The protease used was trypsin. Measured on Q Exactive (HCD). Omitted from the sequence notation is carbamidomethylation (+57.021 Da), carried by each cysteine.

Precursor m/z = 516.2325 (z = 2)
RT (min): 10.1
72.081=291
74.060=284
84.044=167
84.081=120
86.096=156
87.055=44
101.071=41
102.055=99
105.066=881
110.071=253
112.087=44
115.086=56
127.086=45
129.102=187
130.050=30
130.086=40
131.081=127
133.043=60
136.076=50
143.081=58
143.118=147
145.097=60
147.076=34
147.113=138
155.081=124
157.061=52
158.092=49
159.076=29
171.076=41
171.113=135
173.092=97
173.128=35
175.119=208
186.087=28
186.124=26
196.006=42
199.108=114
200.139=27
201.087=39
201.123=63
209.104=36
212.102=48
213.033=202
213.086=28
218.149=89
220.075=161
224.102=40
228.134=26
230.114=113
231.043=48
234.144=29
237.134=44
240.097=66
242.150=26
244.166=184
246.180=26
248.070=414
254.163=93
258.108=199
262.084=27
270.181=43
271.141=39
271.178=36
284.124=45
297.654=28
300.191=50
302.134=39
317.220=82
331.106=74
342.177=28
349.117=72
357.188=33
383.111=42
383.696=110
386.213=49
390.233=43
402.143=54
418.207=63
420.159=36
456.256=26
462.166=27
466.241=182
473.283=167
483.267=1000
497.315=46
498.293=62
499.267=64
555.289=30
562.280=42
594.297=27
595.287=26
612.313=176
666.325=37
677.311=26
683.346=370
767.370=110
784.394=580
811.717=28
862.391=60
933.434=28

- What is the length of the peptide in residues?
  Residue count: 9.

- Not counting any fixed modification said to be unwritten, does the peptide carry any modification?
  No, nothing to report.

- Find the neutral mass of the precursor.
  First m/z − 1.00728, then × 2: 1030.450 Da.

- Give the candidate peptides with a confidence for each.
  - SCTAEPRPN	high, 99%

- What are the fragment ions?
  74.060 = immonium T, 84.044 = immonium E-H2O, 87.055 = immonium N, 102.055 = immonium E, 112.087 = immonium R-NH3, 133.043 = immonium C(cam), 212.102 = y2-H2O, 213.086 = y2-NH3, 220.075 = a2, 230.114 = y2, 248.070 = b2, 284.124 = internal TAE-H2O, 297.654 = y5-H2O²⁺, 302.134 = internal TAE, 331.106 = b3-H2O, 342.177 = y6²⁺, 349.117 = b3, 383.696 = y7-H2O²⁺, 386.213 = y3, 402.143 = b4-H2O, 420.159 = b4, 462.166 = internal CTAE, 466.241 = y4-NH3, 483.267 = y4, 594.297 = y5-H2O, 595.287 = y5-NH3, 612.313 = y5, 666.325 = y6-NH3, 683.346 = y6, 767.370 = y7-NH3, 784.394 = y7

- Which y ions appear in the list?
  y2, y3, y4, y5, y6 and y7.

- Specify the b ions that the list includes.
  b2, b3 and b4.

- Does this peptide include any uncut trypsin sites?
  None were missed.